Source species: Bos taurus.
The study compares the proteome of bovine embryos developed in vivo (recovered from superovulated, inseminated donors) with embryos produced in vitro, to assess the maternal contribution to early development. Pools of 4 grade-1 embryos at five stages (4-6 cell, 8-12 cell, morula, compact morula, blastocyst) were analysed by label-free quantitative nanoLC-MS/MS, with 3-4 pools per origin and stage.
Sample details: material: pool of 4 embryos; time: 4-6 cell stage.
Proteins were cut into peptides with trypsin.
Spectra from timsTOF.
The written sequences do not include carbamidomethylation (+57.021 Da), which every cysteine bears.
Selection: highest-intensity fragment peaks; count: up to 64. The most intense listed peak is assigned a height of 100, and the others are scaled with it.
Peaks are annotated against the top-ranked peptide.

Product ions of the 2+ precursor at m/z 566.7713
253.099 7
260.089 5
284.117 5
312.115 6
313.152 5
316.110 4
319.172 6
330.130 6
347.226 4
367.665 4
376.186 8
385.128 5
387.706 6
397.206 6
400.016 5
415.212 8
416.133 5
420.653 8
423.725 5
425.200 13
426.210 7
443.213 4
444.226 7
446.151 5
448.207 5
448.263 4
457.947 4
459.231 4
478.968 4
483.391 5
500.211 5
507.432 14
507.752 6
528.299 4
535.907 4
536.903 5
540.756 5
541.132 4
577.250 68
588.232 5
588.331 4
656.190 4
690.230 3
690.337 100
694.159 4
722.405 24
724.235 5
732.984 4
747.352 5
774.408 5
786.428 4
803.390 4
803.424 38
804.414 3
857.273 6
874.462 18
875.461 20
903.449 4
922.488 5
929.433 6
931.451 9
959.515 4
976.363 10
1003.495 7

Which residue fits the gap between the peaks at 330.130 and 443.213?
The step is 113.083; leucine or isoleucine (L/I) has residue mass 113.084 and matches it.

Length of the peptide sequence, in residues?
It has 10 residues.

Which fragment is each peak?
312.115	b3-H2O
319.172	y3
330.130	b3
425.200	b4-H2O
443.213	b4
448.207	y4
577.250	y5
690.337	y6
803.424	y7
874.462	y8
875.461	y8 13C
1003.495	y9

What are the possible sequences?
EEALLEEGSR (confident)

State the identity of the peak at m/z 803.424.
m/z: 803.424 | Ion: y7 | Description: the last 7 residues (LLEEGSR), charge 1+